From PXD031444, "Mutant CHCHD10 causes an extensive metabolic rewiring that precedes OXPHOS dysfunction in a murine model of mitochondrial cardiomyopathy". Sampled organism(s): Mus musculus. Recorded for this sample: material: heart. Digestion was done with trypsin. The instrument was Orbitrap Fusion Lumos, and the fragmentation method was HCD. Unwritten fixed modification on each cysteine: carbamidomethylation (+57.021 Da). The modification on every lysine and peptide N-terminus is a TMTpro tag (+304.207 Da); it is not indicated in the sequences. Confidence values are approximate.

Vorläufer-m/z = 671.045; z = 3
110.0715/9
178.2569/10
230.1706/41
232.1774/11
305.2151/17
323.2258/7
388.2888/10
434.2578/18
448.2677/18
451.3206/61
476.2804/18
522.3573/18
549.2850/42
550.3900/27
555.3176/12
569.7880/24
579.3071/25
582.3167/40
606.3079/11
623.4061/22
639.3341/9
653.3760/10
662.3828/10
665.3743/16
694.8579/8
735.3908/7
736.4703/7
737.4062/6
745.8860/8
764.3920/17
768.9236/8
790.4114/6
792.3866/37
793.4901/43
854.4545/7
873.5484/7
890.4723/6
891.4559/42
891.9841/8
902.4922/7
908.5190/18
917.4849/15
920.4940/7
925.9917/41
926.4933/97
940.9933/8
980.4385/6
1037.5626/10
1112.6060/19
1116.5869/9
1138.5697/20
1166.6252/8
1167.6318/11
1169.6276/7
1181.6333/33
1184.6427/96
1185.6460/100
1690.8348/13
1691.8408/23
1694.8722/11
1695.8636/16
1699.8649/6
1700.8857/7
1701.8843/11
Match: GNPTVEVDLHTAK and a sodium ion in place of a proton (+21.982 Da), position not fixed by the fragments
Estimated probability: 0.90
Observed mass: 2010.113 Da
Peak labels: 451.32 [y1]; 522.36 [y2]; 623.41 [y3]; 873.55 [y5]; 555.32 [y7^2+]; 476.28 [b2]; 902.49 [b6]; 1138.57 [b8]; 694.86 [b10^2+]; 110.07 [Imm-H]; 305.22 [tag ion]